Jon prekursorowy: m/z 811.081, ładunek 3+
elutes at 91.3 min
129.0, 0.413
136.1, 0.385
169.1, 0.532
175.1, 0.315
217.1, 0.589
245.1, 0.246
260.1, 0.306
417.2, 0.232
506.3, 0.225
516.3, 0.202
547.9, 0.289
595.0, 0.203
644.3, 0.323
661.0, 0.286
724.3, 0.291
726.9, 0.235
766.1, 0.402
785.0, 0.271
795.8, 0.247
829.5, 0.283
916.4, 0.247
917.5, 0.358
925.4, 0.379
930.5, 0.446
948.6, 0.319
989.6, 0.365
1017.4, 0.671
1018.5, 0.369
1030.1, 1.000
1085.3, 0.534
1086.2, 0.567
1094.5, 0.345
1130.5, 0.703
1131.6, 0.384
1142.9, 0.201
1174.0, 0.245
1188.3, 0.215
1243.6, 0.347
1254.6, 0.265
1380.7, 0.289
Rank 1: LMQYSDALEHLLSTGQGAVLER
Confidence: very strong, 99%
PTMs: none
Formula: C105H171N29O35S
Calculated monoisotopic mass: 2430.2213 Da
Order not fixed by the main ion series: L1-M2, S5-E9, G15-Q16, G17-A18, L20-E21
Fragment matches:
129.0, 0.413 [unknown]
136.1, 0.385 [imm(Y)]
169.1, 0.532 [unknown]
175.1, 0.315 [y1]
217.1, 0.589 [a2]
245.1, 0.246 [b2]
260.1, 0.306 [unknown]
417.2, 0.232 [y3]
506.3, 0.225 [unknown]
516.3, 0.202 [y4]
547.9, 0.289 [unknown]
595.0, 0.203 [b10++]
644.3, 0.323 [y6]
661.0, 0.286 [unknown]
724.3, 0.291 [unknown]
726.9, 0.235 [unknown]
766.1, 0.402 [unknown]
785.0, 0.271 [unknown]
795.8, 0.247 [unknown]
829.5, 0.283 [y8]
916.4, 0.247 [unknown]
917.5, 0.358 [unknown]
925.4, 0.379 [unknown]
930.5, 0.446 [y9]
948.6, 0.319 [y18++]
989.6, 0.365 [unknown]
1017.4, 0.671 [y10]
1018.5, 0.369 [y10 iso1]
1030.1, 1.000 [y19++]
1085.3, 0.534 [unknown]
1086.2, 0.567 [unknown]
1094.5, 0.345 [y20++]
1130.5, 0.703 [y11]
1131.6, 0.384 [y11 iso1]
1142.9, 0.201 [unknown]
1174.0, 0.245 [unknown]
1188.3, 0.215 [unknown]
1243.6, 0.347 [y12]
1254.6, 0.265 [unknown]
1380.7, 0.289 [y13]

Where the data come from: Sample organism: Xenopus laevis. Recorded for this sample: material: egg extract; extract: biotinylated H3.3 N-terminal tail peptide pull-down, streptavidin beads. Cleavage enzyme: trypsin. Data were collected with HCD fragmentation on Orbitrap Fusion. Fragment tolerance: 0.5 m/z.